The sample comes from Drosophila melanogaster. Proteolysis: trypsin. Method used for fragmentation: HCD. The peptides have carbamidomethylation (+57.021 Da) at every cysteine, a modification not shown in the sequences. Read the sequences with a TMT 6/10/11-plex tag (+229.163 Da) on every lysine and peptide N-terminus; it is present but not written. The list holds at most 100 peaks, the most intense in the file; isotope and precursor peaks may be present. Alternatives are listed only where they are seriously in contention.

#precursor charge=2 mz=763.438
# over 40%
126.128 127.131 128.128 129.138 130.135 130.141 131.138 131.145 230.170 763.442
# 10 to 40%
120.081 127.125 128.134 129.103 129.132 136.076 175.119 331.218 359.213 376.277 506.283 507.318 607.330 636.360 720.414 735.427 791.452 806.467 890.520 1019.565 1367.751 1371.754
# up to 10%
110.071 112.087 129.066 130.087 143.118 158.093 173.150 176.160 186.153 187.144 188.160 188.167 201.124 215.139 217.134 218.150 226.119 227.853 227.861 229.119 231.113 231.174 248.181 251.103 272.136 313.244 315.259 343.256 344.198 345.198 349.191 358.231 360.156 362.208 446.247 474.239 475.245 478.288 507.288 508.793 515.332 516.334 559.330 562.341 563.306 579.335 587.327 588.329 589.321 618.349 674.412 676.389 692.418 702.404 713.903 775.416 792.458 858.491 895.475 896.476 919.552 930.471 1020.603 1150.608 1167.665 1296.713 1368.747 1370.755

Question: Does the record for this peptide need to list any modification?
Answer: No reportable modification.

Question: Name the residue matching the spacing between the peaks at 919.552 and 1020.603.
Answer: A gap of 101.051 fits threonine (T), residue mass 101.048.

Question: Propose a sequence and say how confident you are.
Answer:
#1 EFTLAVEMK [99%]

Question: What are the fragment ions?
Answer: 120.081 is imm. F | 126.128 is tag reporter | 127.125 is tag reporter | 127.131 is tag reporter | 128.128 is tag reporter | 128.134 is tag reporter | 129.132 is tag reporter | 129.138 is tag reporter | 130.135 is tag reporter | 130.141 is tag reporter | 131.138 is tag reporter | 131.145 is tag reporter | 187.144 is int(TL-CO) | 201.124 is int(VE-CO) | 215.139 is int(TL) | 229.119 is int(VE) | 230.170 is whole tag | 231.174 is whole tag isotope | 331.218 is a1 | 344.198 is int(FTL-H2O) | 359.213 is b1 | 362.208 is int(FTL) | 376.277 is y1 | 478.288 is a2 | 506.283 is b2 | 507.288 is b2 isotope | 507.318 is y2 | 579.335 is a3 | 589.321 is b3-H2O | 607.330 is b3 | 618.349 is y3-H2O | 636.360 is y3 | 692.418 is a4 | 702.404 is b4-H2O | 720.414 is b4 | 735.427 is y4 | 763.442 is p++ | 791.452 is b5 | 792.458 is b5 isotope | 806.467 is y5 | 890.520 is b6 | 919.552 is y6 | 1019.565 is b7 | 1020.603 is y7 | 1150.608 is b8 | 1167.665 is y8